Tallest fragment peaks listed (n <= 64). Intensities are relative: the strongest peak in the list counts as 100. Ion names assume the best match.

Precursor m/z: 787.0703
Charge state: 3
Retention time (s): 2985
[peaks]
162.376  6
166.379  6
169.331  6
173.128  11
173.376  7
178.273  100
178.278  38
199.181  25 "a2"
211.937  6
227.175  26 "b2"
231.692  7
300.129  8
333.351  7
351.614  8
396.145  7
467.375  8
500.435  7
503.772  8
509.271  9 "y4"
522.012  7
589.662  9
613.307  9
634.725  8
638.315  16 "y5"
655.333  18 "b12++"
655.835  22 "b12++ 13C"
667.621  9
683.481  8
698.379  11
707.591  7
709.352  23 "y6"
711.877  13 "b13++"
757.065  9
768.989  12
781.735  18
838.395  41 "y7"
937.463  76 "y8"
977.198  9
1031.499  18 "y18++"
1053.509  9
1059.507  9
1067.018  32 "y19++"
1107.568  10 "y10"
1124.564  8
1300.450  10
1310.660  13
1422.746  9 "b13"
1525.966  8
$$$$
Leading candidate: ILASEC[Carbamidomethyl]HLTLNGIVEAEAQYK (prob. 0.90)
PTMs: carbamidomethylation on C6; Monoisotopic mass: 2358.1889 Da; Error: +0.1 ppm; Bonds covered: 9 of 20; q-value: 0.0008; Protein match: Cell cycle serine/threonine-protein kinase CDC5/MSD2 (CDC5, P32562); Position in protein: 476-496; Species: Saccharomyces cerevisiae

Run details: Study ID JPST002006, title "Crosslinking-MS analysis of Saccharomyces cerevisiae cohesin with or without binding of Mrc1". Organism of origin: Saccharomyces cerevisiae. Experimental condition: material: purified proteins (cohesin, Tof1-Csm3, Chl1); treatment: with Mrc1; extract: size exclusion chromatography crosslink enrichment; fraction: SEC fraction 7. Digestion of the proteins employed trypsin. Instrument used: Orbitrap Fusion Lumos.